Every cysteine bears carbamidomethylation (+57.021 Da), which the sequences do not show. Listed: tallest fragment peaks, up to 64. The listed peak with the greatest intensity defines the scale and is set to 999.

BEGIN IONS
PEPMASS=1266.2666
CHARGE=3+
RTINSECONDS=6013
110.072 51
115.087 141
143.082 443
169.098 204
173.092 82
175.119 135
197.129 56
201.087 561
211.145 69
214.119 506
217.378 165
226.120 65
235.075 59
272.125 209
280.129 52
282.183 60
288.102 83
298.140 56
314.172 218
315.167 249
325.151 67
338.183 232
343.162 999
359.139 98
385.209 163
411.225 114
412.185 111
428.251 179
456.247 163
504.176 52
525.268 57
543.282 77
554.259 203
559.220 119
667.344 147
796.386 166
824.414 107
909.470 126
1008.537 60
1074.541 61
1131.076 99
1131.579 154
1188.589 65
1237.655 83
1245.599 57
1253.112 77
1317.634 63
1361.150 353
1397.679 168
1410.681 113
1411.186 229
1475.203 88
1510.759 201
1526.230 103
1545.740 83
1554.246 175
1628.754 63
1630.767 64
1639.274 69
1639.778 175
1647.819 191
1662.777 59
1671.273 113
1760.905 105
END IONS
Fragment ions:
y1+: 175.12
y2+: 338.18
y4+: 554.26
y5+: 667.34
y6+: 796.39
y7+: 909.47
y8+: 1008.54
y10+: 1237.66
y11+: 1397.68
y12+: 1510.76
y13+: 1647.82
y13++: 824.41
y14+: 1760.91
y17++: 1074.54
y18++: 1131.08
y19++: 1188.59
y20++: 1253.11
y21++: 1317.63
y22++: 1361.15
y23++: 1410.68
y24++: 1475.20
y26++: 1554.25
y28++: 1671.27
b2+: 143.08
b3+: 214.12
b4+: 343.16
b5+: 456.25
b6+: 543.28
y26-NH3++: 1545.74
y28-CH4SO++: 1639.27
b4-H2O+: 325.15
b6-H2O+: 525.27
a2+: 115.09
a4+: 315.17
a5+: 428.25
int AE-CO: 173.09
int AE: 201.09
int SM(ox): 235.08
int AAE: 272.13
int AEI: 314.17
int AAEI: 385.21
imm(H): 110.07
y18++ M+1: 1131.58
y23++ M+1: 1411.19
y28-CH4SO++ M+1: 1639.78
Assignment: AAAEISM(ox)GTEVSEEDICNILHLCTQVIEISEYR, 0.99
Error: +3.6 ppm
Share of listed intensity explained: 83%
Bond coverage: 26 of 32
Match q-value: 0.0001
Protein: Nucleolar protein 58 (NOP58, Q9Y2X3)
Protein positions: 236-268
Species: Homo sapiens
Precursor neutral mass: 3795.778 Da
Residues the ladder does not order: G8-T9, C17-I19, T24-Q25, S30-E31

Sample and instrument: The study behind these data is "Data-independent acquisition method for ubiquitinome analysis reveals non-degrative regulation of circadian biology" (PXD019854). Sample organism: Homo sapiens. Digestion enzyme: trypsin. Fragmentation: HCD; instrument: Q Exactive.